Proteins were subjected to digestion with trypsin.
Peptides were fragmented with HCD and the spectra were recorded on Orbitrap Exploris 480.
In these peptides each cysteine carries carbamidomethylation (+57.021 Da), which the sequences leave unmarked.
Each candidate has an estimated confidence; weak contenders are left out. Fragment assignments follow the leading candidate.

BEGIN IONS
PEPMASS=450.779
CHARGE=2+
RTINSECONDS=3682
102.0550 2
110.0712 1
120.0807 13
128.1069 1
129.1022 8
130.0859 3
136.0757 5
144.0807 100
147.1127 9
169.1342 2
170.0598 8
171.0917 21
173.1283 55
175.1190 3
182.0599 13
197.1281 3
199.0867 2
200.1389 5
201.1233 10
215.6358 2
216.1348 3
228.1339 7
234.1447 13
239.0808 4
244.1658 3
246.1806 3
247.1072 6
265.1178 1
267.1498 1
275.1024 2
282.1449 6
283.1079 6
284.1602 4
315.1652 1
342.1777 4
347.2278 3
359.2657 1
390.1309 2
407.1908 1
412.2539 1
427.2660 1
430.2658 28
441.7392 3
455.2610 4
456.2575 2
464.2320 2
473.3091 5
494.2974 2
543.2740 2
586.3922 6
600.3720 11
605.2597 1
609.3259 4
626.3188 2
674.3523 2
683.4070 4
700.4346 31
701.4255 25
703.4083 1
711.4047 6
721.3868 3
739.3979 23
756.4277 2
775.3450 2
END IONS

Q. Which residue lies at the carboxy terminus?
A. K, that is, lysine.

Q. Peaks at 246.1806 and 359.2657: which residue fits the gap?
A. The spacing comes out at 113.0851. That corresponds to leucine or isoleucine (L/I), residue mass 113.0841.

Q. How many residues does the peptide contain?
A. A total of 8 residues.

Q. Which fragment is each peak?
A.
mz,ion
129.10,y1-H2O
130.09,y1-NH3
147.11,y1
173.13,a2
201.12,b2
246.18,y2
315.17,b3
342.18,internal NLN
359.27,y3
455.26,internal LNLN
473.31,y4
586.39,y5
683.41,y6-NH3
700.43,y6

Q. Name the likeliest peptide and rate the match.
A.
* SLNLNIVK (99%)

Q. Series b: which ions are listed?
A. b2 and b3.

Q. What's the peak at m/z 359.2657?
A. The m/z 359.2657 peak is y3, meaning the last 3 residues (IVK), charge 1+.

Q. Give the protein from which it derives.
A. Helix-turn-helix domain-containing protein (DWX27_18510, A0A412P3X9, Bacteroides intestinalis), residues 103 to 110 (not unique: other genes encoding it, 1).